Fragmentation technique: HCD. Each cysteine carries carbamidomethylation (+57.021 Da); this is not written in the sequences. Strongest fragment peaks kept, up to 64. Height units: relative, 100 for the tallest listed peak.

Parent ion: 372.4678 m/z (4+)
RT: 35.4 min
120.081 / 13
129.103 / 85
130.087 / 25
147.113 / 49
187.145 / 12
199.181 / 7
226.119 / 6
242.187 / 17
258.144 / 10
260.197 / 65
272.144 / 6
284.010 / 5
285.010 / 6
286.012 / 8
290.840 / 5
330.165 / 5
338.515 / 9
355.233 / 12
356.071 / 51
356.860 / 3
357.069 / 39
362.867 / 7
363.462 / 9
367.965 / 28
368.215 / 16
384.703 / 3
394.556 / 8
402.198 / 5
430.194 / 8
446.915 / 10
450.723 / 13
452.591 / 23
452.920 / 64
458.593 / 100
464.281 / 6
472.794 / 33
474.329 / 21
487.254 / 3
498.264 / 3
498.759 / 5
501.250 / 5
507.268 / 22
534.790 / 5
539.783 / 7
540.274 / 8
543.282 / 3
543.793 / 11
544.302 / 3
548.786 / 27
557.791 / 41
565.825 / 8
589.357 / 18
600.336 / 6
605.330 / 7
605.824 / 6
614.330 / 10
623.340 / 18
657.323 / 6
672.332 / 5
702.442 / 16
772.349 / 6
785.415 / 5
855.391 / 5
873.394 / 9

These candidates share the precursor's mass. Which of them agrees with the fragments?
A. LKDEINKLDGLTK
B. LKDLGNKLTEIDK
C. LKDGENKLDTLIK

Best fit: C

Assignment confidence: 99%
Ion assignments: 458.593 (y12+++); 129.103 (y1-H2O+); 260.197 (y2+); 147.113 (y1+); 557.791 (b10++); 472.794 (y8++); 367.965 (parent-H2O++++); 548.786 (b10-H2O++); 130.087 (y1-NH3+); 507.268 (b9++); 474.329 (y4+); 589.357 (y5+); 623.340 (y11++); 242.187 (b2+); 702.442 (y6+); 368.215 (parent-NH3++++); 187.145 (y3++); 614.330 (b11++); 338.515 (b9+++); 565.825 (y10++); 430.194 (internal-KDGE); 605.330 (b11-H2O++); 272.144 (b5++); 464.281 (y8-NH3++); 657.323 (b6+); 605.824 (b11-NH3++); 785.415 (b7+); 498.759 (b9-NH3++); 330.165 (internal-LDT); 543.282 (b5+); 498.264 (b9-H2O++); 384.703 (b7-NH3++)